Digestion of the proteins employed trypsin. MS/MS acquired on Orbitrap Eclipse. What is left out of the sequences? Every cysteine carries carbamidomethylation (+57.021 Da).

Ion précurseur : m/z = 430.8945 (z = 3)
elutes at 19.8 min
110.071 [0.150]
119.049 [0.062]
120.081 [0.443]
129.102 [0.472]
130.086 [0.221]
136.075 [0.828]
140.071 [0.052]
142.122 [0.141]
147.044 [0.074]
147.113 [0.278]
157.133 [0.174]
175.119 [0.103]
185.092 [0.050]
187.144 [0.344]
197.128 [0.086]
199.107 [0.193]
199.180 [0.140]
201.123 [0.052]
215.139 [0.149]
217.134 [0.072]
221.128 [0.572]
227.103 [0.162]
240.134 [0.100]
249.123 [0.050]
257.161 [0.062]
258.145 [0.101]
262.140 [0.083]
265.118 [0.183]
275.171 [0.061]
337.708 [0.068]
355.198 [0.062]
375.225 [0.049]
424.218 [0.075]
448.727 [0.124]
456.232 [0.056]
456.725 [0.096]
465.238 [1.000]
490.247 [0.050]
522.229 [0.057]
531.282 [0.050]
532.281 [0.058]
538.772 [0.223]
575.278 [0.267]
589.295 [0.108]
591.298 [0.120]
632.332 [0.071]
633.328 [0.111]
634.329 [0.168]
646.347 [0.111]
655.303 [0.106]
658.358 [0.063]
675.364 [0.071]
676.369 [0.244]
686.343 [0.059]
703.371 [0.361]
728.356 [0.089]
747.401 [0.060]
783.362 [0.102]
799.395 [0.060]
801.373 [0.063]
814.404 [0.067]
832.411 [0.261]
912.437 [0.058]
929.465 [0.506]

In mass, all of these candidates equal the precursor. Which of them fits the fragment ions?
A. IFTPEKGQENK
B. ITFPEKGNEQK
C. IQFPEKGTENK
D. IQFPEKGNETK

The answer is B. Match counts for b and y ions: 7 for A, 10 for B, 3 for C and 3 for D.

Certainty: near certain, 99%
Peak annotations: {"y8²⁺": 465.238, "int(TF-CO)": 221.128, "y8": 929.465, "y1-H2O": 129.102, "Imm-F": 120.081, "y6": 703.371, "a2": 187.144, "y1": 147.113, "y5": 575.278, "y7": 832.411, "y9²⁺": 538.772, "y1-NH3": 130.086, "int(PE-CO)": 199.107, "int(PE)": 227.103, "b2": 215.139, "y10²⁺": 589.295, "int(PEKGNE)": 655.303, "y2-NH3": 258.145, "y8-NH3²⁺": 456.725, "b2-H2O": 197.128, "y7-H2O": 814.404, "int(PEK)": 355.198, "y2-H2O": 257.161, "y2": 275.171, "y6-NH3": 686.343, "y8-NH3": 912.437, "y8-H2O²⁺": 456.232, "int(TF)": 249.123}